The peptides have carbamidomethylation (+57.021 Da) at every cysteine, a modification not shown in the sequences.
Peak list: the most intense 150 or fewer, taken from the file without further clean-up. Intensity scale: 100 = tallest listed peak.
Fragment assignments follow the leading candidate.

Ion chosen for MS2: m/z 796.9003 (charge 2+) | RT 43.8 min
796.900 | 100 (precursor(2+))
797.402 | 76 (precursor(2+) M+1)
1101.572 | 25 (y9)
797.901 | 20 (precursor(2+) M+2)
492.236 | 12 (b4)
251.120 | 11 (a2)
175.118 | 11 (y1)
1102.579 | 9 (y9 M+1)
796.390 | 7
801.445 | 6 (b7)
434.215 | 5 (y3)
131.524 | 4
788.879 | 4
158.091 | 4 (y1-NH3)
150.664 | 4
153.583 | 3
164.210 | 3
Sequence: MFGRPIVTQEQMR
Reliability: very likely
Modifications: none | Calculated monoisotopic mass: 1591.7963 Da | Share of listed intensity explained: 92% | Cleavages seen: 4 of 12 | Taxon: Nitrospira moscoviensis | Stretches of unproven order: M1-R4, P5-V7, T8-E10, Q11-M12

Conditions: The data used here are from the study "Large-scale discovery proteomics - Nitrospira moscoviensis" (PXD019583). The sample originates from Nitrospira moscoviensis. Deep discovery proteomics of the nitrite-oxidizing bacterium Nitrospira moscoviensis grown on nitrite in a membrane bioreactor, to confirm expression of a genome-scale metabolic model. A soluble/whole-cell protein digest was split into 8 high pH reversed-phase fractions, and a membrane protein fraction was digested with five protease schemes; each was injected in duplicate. Sample conditions: run type: fraction series; strain: M-1; genome: NZ_CP011801.1; material: cells; medium: NOB mineral salts medium with nitrite; setting: membrane bioreactor, steady state; extract: soluble protein fraction, high pH reversed-phase fractionated; fraction: high pH fraction 7. Cleavage enzyme: trypsin. For these measurements the instrument was Q Exactive.